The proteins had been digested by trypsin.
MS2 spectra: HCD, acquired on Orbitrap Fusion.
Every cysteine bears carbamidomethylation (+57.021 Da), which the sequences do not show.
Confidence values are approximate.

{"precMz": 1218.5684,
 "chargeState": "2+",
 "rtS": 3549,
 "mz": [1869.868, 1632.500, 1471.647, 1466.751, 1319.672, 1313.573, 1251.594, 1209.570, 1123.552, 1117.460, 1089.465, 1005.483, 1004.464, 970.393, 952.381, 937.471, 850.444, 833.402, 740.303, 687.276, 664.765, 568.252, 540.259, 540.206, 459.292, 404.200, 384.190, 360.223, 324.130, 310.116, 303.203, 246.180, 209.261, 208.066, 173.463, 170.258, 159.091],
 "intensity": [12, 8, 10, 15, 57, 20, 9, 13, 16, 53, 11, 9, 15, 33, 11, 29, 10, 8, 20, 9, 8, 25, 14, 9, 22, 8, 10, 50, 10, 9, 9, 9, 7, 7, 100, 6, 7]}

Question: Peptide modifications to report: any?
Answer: No modification to report.

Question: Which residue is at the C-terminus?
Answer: Lysine, i.e. K.

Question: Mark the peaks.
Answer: imm(W) at 159.09; y2 at 246.18; y3 at 303.20; int HGD at 310.12; int GEH at 324.13; y4 at 360.22; y5 at 459.29; a5 at 540.26; b5 at 568.25; b7 at 740.30; y8 at 850.44; y9 at 937.47; b9-H2O at 952.38; b9 at 970.39; a10 at 1089.47; b10 at 1117.46; y10 at 1123.55; p-H2O^2 at 1209.57; b12 at 1313.57; y12 at 1319.67; y13 at 1466.75

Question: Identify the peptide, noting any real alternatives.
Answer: {"MLGEHGDTEFPVWSYNNVGGVK": "confident"}

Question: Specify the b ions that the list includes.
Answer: b5, b7, b9, b10 and b12.

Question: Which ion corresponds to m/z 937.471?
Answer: The ion at m/z 937.471 is y9, corresponding to the last 9 residues (SYNNVGGVK), charge 1+.